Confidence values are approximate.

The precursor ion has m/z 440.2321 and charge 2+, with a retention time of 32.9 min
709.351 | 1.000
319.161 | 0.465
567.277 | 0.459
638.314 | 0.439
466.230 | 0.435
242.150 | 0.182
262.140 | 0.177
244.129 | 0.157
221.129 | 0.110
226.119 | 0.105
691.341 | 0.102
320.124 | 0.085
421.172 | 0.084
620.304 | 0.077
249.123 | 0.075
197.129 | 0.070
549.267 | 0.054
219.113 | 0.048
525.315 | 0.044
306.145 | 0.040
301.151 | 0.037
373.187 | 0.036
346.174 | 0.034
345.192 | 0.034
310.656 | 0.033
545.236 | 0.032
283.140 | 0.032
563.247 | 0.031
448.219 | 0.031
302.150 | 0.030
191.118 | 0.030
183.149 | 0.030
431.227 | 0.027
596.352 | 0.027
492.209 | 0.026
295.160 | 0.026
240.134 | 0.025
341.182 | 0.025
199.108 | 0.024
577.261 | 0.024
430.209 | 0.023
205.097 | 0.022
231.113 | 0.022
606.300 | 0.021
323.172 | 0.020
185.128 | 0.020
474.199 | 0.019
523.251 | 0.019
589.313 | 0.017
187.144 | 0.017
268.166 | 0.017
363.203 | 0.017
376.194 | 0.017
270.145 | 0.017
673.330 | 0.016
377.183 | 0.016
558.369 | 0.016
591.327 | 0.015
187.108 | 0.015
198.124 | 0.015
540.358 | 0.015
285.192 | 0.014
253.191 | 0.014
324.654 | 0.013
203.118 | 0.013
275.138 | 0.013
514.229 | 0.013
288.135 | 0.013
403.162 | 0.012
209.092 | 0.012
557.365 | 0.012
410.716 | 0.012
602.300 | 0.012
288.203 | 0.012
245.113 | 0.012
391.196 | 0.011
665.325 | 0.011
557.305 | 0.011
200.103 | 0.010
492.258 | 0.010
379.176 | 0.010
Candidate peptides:
#1 GLAATFGDK: 0.99
Molecular formula: C39H62N10O13
Monoisotopic mass: 878.4498 Da
Precursor mass error: -0.2 ppm
From protein: Cytochrome c, putative (CT1704, Q8KBS9)
Position in protein: 135-143
Protein's organism: Chlorobaculum tepidum
Observed mass: 878.450 Da
Stretches of unproven order: G1-L2, D8-K9
Interpreted peaks:
262.140,y2
319.161,y3
466.230,y4
567.277,y5
638.314,y6
709.351,y7
242.150,b3
244.129,y2-H2O
245.113,y2-NH3
301.151,y3-H2O
448.219,y4-H2O
549.267,y5-H2O
275.138,y5-H2O++
620.304,y6-H2O
310.656,y6-H2O++
691.341,y7-H2O
346.174,y7-H2O++
431.227,precursor-H2O++
185.128,internal-LA
205.097,internal-FG
221.129,internal-TF-CO
231.113,internal-TF-H2O
249.123,internal-TF
288.135,internal-TFG-H2O
306.145,internal-TFG
320.124,internal-FGD
377.183,internal-ATFG
391.196,internal-AATF
421.172,internal-TFGD

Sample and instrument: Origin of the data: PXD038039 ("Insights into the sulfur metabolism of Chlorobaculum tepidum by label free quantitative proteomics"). Taxonomy: Chlorobaculum tepidum TLS. Recorded for this sample: material: extracellular sulfur globules; time: 20 hours post incubation. The proteins were cleaved with trypsin. Precursor fragmentation: HCD.